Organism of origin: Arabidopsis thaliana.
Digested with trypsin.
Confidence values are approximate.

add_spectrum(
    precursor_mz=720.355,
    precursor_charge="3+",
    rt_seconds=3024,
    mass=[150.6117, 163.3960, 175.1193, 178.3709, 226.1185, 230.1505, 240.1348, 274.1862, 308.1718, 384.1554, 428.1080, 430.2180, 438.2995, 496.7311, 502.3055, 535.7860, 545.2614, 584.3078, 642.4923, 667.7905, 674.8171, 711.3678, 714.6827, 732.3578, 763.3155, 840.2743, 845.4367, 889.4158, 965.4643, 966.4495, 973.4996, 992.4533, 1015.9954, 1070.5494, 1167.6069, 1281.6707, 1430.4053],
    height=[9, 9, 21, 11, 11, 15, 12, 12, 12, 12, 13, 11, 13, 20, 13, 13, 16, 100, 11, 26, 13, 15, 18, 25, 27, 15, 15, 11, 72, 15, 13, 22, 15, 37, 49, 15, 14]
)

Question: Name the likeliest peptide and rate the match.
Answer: KTPGNDHQNPPQIDDVEVR
Conf.: firm, 99%

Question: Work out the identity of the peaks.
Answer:
175.12 → y1+
274.19 → y2+
502.31 → y4+
732.36 → y6+
845.44 → y7+
973.50 → y8+
1070.55 → y9+
535.79 → y9++
1167.61 → y10+
584.31 → y10++
1281.67 → y11+
965.46 → y17++
1016.00 → y18++
230.15 → b2+
992.45 → b9+
496.73 → b9++
545.26 → b10++
714.68 → prec-NH3+++
226.12 → int. PQ
384.16 → int. PGND

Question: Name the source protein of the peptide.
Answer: RAF-like serine/threonine-protein kinase 20 (RAF20, Q9SAJ2), residues 527 to 545 (shared; other genes: 2).